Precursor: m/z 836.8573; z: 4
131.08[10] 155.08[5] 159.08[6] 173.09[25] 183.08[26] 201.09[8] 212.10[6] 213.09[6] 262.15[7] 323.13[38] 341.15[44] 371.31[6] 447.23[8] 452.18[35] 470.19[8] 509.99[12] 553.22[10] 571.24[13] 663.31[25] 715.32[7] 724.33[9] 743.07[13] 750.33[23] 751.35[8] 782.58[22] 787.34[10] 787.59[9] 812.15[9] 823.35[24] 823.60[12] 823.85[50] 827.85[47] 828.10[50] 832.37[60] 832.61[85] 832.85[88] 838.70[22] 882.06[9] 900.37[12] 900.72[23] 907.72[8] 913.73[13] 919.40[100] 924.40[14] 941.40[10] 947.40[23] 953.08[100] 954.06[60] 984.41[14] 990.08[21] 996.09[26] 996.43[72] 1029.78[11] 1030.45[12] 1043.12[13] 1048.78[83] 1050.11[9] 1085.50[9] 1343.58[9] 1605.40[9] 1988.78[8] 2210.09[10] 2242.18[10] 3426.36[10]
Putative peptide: EAGTETGGENNDKEEEEKKDETSSSSEANSR
Reliability: 90%
Elemental formula: C128H206N40O65
Theoretical neutral mass: 3343.4044 Da
Error: -1.3 ppm
Ion assignments:
131.08[10] [internal-GT-CO] 155.08[5] [?] 159.08[6] [internal-GT] 173.09[25] [a2] 183.08[26] [b2-H2O] 201.09[8] [b2] 212.10[6] [?] 213.09[6] [?] 262.15[7] [y2] 323.13[38] [?] 341.15[44] [b4-H2O] 371.31[6] [?] 447.23[8] [y4] 452.18[35] [?] 470.19[8] [b5-H2O] 509.99[12] [?] 553.22[10] [?] 571.24[13] [b6-H2O] 663.31[25] [y6] 715.32[7] [?] 724.33[9] [?] 743.07[13] [?] 750.33[23] [y7] 751.35[8] [?] 782.58[22] [?] 787.34[10] [?] 787.59[9] [?] 812.15[9] [?] 823.35[24] [?] 823.60[12] [?] 823.85[50] [?] 827.85[47] [?] 828.10[50] [?] 832.37[60] [prec-H2O++++] 832.61[85] [prec-NH3++++] 832.85[88] [prec-NH3++++ isotope] 838.70[22] [?] 882.06[9] [?] 900.37[12] [y24+++] 900.72[23] [?] 907.72[8] [?] 913.73[13] [?] 919.40[100] [y25+++] 924.40[14] [y9] 941.40[10] [?] 947.40[23] [?] 953.08[100] [y26+++] 954.06[60] [?] 984.41[14] [?] 990.08[21] [?] 996.09[26] [y27+++] 996.43[72] [y27+++ isotope] 1029.78[11] [y28+++] 1030.45[12] [?] 1043.12[13] [?] 1048.78[83] [y29+++] 1050.11[9] [?] 1085.50[9] [y19++] 1343.58[9] [?] 1605.40[9] [?] 1988.78[8] [?] 2210.09[10] [?] 2242.18[10] [?] 3426.36[10] [?]

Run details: The sample is from Homo sapiens. Digestion enzyme: trypsin. Fragmentation mode: HCD.